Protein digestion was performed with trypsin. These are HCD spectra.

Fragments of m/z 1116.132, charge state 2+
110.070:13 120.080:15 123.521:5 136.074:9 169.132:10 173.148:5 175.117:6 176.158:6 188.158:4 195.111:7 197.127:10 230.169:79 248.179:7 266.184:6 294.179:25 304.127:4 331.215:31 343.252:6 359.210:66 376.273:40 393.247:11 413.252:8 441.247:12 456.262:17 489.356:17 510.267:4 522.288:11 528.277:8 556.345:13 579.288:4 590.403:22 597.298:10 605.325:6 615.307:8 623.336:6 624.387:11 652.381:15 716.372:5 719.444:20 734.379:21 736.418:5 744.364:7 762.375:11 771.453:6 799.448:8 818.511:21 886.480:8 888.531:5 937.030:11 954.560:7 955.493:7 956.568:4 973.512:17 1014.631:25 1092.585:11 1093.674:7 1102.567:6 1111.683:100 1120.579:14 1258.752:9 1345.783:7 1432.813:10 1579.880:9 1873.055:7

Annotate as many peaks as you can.
120.08 → imm F
169.13 → int. PV-28
195.11 → int. PP
197.13 → int. PV
230.17 → whole tag
294.18 → int. PPV
331.22 → a1
359.21 → b1
376.27 → y1
393.25 → int. PPVV
441.25 → int. PPVF
456.26 → b2
489.36 → y2
522.29 → int. PPVVE
528.28 → int. PPVFS
556.35 → y8^2
590.40 → y3
615.31 → int. PPVFSS
623.34 → int. PPVVET
624.39 → a4
652.38 → b4
719.44 → y4
771.45 → a5
799.45 → b5
818.51 → y5
886.48 → b6
937.03 → y15^2
955.49 → b7-18
973.51 → b7
1014.63 → y7
1092.59 → a8
1093.67 → y8-18
1102.57 → b8-18
1111.68 → y8
1120.58 → b8
1258.75 → y9
1345.78 → y10
1432.81 → y11
1579.88 → y12
1873.06 → y15

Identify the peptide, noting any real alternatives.
1) (+229.16)-EPPVFSSFPPVVETLK(+229.16) | confident